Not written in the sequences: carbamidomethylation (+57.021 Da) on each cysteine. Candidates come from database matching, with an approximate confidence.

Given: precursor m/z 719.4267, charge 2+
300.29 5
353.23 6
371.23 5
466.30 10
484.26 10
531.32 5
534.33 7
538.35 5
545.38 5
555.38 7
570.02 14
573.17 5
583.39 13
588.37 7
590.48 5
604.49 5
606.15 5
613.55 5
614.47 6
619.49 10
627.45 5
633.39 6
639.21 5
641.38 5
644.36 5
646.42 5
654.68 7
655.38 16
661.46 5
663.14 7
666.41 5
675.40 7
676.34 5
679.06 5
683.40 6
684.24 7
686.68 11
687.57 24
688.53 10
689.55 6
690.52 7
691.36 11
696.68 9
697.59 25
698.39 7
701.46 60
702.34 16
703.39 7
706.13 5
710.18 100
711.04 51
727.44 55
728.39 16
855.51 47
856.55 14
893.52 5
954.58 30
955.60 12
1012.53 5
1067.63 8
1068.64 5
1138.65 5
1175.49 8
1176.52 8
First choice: EAVALVKPVTSAPR (very strong)
Elemental formula: C64H112N18O19; Theoretical neutral mass: 1436.8351 Da; Matched intensity: 49%; Order not shown by the fragments: P8-V9, T10-R14
Marked peaks:
531.32  y5
727.44  y7
855.51  y8
954.58  y9
1067.63  y10
534.33  y10^2
570.02  y11^2
619.49  y12^2
655.38  y13^2
300.29  b3
371.23  b4
484.26  b5
583.39  b6
353.23  b4-18
466.30  b5-18
555.38  a6
710.18  precursor-18^2
728.39  y7 13C
856.55  y8 13C
955.60  y9 13C
1068.64  y10 13C

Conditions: Instrument: Orbitrap Fusion ETD (fragmentation by CID). Low-resolution MS/MS; allow 0.5 m/z on fragment masses. These are synthetic peptides, not a digest.